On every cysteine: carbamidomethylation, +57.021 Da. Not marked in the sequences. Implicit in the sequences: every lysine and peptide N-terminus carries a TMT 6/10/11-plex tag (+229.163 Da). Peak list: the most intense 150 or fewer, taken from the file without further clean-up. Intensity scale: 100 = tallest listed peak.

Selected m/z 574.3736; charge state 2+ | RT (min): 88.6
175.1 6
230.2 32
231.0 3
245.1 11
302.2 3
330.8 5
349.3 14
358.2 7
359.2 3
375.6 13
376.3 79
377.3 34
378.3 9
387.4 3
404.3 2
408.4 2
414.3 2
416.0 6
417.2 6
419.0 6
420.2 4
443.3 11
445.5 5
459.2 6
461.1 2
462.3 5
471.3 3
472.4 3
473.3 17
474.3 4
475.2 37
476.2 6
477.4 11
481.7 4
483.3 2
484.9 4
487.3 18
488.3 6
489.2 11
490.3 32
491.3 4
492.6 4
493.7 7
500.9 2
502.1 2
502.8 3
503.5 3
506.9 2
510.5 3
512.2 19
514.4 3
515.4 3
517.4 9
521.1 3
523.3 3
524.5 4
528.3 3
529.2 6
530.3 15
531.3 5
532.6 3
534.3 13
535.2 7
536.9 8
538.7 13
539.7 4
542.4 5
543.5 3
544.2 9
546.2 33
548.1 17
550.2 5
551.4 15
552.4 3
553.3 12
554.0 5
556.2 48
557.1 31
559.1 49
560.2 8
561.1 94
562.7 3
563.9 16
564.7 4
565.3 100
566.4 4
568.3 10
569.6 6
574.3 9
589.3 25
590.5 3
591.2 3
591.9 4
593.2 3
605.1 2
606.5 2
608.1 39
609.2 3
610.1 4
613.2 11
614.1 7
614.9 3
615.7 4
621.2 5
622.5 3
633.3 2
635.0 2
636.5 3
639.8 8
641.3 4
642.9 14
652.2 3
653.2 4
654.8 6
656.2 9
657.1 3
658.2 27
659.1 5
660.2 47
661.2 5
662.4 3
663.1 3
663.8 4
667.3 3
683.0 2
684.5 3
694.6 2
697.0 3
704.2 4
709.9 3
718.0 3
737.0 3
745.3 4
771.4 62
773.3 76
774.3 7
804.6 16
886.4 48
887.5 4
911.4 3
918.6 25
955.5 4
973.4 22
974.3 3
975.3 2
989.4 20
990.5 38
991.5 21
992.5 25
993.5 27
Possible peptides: {"FLVALISR": "99%"}
Error: -0.1 ppm | Explained intensity: 35% | Bonds covered: 7 of 7 | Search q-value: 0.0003 | Precursor neutral mass: 1146.733 Da | Residues whose order the peaks leave open: none
Assigned peaks:
m/z 490.3: b2+
m/z 491.3: b2+ M+1
m/z 559.1: y5+
m/z 560.2: y5+ M+1
m/z 561.1: a3+
m/z 565.3: p-H2O++
m/z 589.3: b3+
m/z 590.5: b3+ M+1
m/z 658.2: y6+
m/z 659.1: y6+ M+1
m/z 660.2: b4+
m/z 661.2: b4+ M+1
m/z 771.4: y7+
m/z 773.3: b5+
m/z 774.3: b5+ M+1
m/z 886.4: b6+
m/z 887.5: b6+ M+1
m/z 955.5: b7-H2O+
m/z 973.4: b7+
m/z 974.3: b7+ M+1

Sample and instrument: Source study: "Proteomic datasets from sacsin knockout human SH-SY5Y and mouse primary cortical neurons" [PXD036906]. Sample species: Mus musculus. The proteins had been digested by trypsin. Peptide fragmentation: CID. Expect fragment mass errors of up to 0.5 m/z.